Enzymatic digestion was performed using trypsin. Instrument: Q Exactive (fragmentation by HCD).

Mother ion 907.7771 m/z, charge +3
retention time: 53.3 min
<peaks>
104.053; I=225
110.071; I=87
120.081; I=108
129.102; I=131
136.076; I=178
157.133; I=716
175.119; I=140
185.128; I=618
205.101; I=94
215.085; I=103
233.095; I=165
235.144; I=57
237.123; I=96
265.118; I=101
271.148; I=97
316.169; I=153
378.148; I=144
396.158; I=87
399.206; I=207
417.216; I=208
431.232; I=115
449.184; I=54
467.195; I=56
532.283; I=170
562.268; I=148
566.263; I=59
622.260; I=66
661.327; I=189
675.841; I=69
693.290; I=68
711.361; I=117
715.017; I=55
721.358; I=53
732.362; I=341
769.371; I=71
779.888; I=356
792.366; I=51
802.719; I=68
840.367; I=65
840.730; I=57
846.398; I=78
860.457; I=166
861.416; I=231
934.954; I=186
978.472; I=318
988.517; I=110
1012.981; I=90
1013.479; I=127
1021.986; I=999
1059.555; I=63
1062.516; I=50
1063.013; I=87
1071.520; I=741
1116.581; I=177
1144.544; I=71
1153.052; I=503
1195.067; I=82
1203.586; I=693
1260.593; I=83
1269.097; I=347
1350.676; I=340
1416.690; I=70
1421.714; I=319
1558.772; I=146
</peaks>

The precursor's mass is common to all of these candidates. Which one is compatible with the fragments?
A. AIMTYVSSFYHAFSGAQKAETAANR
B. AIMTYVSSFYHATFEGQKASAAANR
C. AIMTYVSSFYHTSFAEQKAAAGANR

It is A, AIMTYVSSFYHAFSGAQKAETAANR. Matched b and y ions: 25 for A, 19 for B and 16 for C.

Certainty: almost certain, 99%
Fragment annotation:
- 1021.986: y19++
- 1071.520: y20++
- 157.133: a2+
- 185.128: b2+
- 1153.052: y21++
- 779.888: y15++
- 1269.097: y23++
- 732.362: y7+
- 1350.676: y13+
- 1421.714: y14+
- 978.472: y18++
- 861.416: y16++
- 104.053: M immonium
- 417.216: b4+
- 399.206: b4-H2O+
- 661.327: y6+
- 934.954: y17++
- 136.076: Y immonium
- 1116.581: y11+
- 532.283: y5+
- 860.457: y8+
- 233.095: internal-MT
- 316.169: b3+
- 562.268: b5-H2O+
- 1558.772: y15+
- 378.148: internal-MTY-H2O
- 175.119: y1+
- 1013.479: y19-NH3++
- 711.361: y14++
- 431.232: y4+
- 988.517: y9+
- 120.081: F immonium
- 215.085: internal-MT-H2O
- 265.118: internal-TY
- 237.123: internal-TY-CO
- 205.101: internal-MT-CO
- 1012.981: y19-H2O++
- 396.158: internal-MTY
- 110.071: H immonium
- 1063.013: y20-NH3++
- 1260.593: y23-NH3++
- 1195.067: y22-NH3++
- 846.398: y23+++
- 1144.544: y21-NH3++
- 675.841: y13++
- 802.719: y22+++
- 1059.555: y10+
- 1062.516: y20-H2O++